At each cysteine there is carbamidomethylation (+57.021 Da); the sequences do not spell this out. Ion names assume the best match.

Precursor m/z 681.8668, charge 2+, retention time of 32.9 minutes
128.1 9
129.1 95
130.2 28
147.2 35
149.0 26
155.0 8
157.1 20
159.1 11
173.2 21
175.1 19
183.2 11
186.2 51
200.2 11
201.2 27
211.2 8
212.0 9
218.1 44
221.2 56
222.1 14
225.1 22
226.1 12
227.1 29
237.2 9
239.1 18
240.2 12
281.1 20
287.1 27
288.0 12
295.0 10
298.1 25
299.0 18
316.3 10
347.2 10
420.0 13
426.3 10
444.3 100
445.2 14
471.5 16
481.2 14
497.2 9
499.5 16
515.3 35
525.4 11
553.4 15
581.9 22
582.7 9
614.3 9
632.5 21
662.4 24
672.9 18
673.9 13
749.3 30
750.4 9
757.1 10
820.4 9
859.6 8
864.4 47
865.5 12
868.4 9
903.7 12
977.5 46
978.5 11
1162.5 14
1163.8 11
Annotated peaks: 147.2 y1 +K, 218.1 y2 +A, 347.2 y3 +E, 444.3 y4 +P, 515.3 y5 +A, 662.4 y6 +F, 749.3 y7 +S, 864.4 y8 +D, 977.5 y9 +L, 553.4 y10++ +K, 1162.5 y11 +G, 581.9 y11++, 632.5 y12++ +T, 201.2 b2 +VT, 499.5 b5 +GKL, 614.3 b6 +D, 129.1 y1-H2O, 200.2 y2-H2O, 426.3 y4-H2O, 183.2 b2-H2O, 173.2 a2, 820.4 a8, 672.9 precursor-H2O++, 445.2 y4 13C, 750.4 y7 13C, 865.5 y8 13C, 978.5 y9 13C
Best hit: VTGKLDSFAPEAK
Confidence: 0.99
PTMs: none | Explained intensity: 54% | Bond coverage: 12 of 12 | Source protein: Acetolactate synthase (ilvB, I7FZV4) | Protein positions: 318-330 | Species: Mycolicibacterium smegmatis | Neutral mass: 1361.719 Da | Order not shown by the fragments: none

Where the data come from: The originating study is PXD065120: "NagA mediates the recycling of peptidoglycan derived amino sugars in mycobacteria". The material is from Mycolicibacterium smegmatis. Experimental condition: material: whole cells; medium: Middlebrook 7H9; time: mid-exponential phase (OD600 0.8); genotype: wild type. Digestion: trypsin. MS used: Orbitrap Fusion. Fragments were measured at unit resolution, so match them within 0.5 m/z.